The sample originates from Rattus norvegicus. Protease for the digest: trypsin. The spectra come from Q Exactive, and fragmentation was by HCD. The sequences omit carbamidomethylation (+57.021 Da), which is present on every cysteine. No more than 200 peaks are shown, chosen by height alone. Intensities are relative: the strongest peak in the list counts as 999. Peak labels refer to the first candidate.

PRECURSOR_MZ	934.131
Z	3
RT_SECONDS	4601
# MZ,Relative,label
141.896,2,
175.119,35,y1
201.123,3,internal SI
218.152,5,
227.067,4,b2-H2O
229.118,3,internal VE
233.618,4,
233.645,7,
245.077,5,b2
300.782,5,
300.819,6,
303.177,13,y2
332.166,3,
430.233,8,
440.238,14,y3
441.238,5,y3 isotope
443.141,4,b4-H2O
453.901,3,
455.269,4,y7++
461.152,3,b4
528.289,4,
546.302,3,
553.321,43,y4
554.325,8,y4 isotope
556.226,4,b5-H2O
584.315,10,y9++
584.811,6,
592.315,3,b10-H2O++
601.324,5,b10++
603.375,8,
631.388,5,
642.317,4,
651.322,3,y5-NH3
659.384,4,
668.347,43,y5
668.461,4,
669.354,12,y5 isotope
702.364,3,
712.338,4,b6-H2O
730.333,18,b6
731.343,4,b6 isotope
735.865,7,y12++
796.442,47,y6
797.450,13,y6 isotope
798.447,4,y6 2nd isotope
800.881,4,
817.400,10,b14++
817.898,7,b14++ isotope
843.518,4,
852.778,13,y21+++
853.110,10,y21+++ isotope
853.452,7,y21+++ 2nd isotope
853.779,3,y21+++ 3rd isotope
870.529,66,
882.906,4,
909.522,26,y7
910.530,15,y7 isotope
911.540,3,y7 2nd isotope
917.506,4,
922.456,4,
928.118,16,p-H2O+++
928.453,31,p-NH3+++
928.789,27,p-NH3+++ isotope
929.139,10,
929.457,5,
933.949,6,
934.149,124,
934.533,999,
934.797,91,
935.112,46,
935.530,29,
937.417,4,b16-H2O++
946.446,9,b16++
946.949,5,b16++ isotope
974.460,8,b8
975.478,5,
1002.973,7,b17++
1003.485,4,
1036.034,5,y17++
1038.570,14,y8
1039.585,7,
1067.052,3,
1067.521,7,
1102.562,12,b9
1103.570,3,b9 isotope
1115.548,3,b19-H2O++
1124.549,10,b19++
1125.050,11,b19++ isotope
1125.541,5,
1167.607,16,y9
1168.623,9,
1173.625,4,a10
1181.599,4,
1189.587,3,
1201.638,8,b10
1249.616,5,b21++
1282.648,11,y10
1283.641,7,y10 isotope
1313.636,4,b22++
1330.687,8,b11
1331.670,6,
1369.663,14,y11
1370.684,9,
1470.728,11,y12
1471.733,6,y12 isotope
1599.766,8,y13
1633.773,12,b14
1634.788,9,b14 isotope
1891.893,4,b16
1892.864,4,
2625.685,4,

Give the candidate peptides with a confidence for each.
EDESIRPFKVETSDEEIKDLHQR
Estimated probability: 0.99